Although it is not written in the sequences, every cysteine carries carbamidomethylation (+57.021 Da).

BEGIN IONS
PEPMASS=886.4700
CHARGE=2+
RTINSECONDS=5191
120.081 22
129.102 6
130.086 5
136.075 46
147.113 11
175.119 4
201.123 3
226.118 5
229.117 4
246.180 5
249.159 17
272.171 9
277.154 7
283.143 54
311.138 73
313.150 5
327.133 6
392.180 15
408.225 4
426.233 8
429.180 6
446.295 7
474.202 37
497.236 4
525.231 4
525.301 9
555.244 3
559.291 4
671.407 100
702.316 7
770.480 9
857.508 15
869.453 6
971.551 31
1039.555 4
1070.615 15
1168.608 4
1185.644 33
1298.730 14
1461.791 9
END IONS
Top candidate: FYYIDVNSVPQSLVK
ID confidence: 99%
Formula: C84H126N18O24
Calculated mass: 1770.9192 Da
Precursor error: +3.5 ppm
Bond coverage: 11 of 14
Measured neutral mass: 1770.925 Da
Order not shown by the fragments: F1-Y2, P10-Q11, S12-L13
Peak assignments: y6 at 671.407, b2 at 311.138, a2 at 283.143, immonium Y at 136.075, b3 at 474.202, y11 at 1185.644, y9 at 971.551, immonium F at 120.081, int(YI-CO) at 249.159, y10 at 1070.615, y8 at 857.508, int(YID) at 392.180, y12 at 1298.730, y1 at 147.113, int(PQSLV) at 525.301, y13 at 1461.791, y7 at 770.480, int(PQSL) at 426.233, y4 at 446.295, b5 at 702.316, int(YI) at 277.154, y1-H2O at 129.102, int(YY) at 327.133, int(PQ) at 226.118, y2 at 246.180, int(PQS) at 313.150, y1-NH3 at 130.086, int(ID) at 229.117, int(YYID) at 555.244, int(SL) at 201.123

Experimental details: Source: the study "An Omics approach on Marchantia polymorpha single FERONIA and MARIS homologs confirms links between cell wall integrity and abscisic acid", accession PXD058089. This one is from Marchantia polymorpha. The proteins were cleaved with trypsin. Data were collected with HCD fragmentation on Q Exactive Plus.